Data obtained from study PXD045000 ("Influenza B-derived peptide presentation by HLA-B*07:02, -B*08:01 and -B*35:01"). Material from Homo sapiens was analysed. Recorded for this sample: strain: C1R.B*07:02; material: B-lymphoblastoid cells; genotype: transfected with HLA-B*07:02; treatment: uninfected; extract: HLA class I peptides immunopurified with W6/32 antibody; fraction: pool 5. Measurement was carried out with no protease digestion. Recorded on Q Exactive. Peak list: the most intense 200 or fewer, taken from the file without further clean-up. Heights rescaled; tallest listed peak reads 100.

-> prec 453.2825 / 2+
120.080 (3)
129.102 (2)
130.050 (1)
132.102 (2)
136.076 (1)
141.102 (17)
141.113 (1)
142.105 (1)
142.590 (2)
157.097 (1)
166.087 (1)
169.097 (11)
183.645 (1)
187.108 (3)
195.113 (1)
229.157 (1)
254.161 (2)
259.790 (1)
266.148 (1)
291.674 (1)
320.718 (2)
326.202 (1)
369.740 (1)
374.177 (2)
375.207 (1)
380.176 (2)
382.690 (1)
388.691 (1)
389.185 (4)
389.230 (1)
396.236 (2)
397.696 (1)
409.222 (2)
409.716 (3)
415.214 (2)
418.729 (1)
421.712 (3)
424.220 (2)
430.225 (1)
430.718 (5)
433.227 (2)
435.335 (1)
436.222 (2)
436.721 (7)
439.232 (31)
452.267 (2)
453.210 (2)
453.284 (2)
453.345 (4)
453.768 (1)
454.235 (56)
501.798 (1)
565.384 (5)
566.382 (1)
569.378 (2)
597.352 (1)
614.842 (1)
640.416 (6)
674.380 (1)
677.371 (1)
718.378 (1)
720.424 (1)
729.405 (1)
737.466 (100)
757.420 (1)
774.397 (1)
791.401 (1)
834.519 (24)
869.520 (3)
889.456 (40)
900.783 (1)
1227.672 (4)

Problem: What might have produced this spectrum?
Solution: APPARALPL
Reliability: 98%

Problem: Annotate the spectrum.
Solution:
mz,ion
132.10,y1
141.10,a2
142.11,a2 isotope
169.10,b2
195.11,PP internal
229.16,y2
266.15,b3
396.24,PARA internal
453.28,prec 2+
569.38,y5
640.42,y6
737.47,y7
834.52,y8

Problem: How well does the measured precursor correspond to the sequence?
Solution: Calc. m/z 453.2820, error +1.1 ppm.

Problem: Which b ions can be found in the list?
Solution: b2 and b3.